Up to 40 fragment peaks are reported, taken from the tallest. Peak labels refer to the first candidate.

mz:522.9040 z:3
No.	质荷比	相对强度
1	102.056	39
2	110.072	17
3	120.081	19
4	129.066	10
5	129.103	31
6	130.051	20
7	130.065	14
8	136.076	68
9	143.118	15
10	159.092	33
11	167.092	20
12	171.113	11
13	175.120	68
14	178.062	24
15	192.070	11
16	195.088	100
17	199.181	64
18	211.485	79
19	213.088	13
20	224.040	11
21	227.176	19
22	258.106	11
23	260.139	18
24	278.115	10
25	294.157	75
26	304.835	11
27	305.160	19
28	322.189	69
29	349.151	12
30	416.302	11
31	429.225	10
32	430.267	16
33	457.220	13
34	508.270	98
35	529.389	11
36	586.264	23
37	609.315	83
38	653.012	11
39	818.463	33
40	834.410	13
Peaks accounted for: imm E = 102.056, imm H = 110.072, imm F = 120.081, internal GA = 129.066, imm Y = 136.076, imm W = 159.092, a2 = 167.092, y1 = 175.120, b2 = 195.088, b3 = 294.157, y4++ = 305.160, y2 = 322.189, b6-H2O++ = 349.151, a4 = 429.225, b4 = 457.220, y3 = 508.270, b5 = 586.264, y4 = 609.315
Candidate peptides:
- GHVYEEDGATWFR: almost certain
Modified residues: none
Elemental formula: C71H95N19O22
Theoretical neutral mass: 1565.6899 Da
Source protein: Arginine--tRNA ligase (argS, P46906)
Position in protein: 283-295
Neutral mass: 1565.690 Da
Order not fixed by the main ion series: G1-H2, E6-A9

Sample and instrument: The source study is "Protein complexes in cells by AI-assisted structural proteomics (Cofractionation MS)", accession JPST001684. The analysed material came from Bacillus subtilis subsp. subtilis str. 168. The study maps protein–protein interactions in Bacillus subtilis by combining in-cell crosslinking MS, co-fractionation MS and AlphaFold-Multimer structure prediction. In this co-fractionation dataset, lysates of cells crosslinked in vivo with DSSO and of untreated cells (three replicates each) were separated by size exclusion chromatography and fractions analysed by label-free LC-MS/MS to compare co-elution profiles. Experimental condition: strain: 168. Enzymatic digestion was performed using trypsin. Instrument = Q Exactive.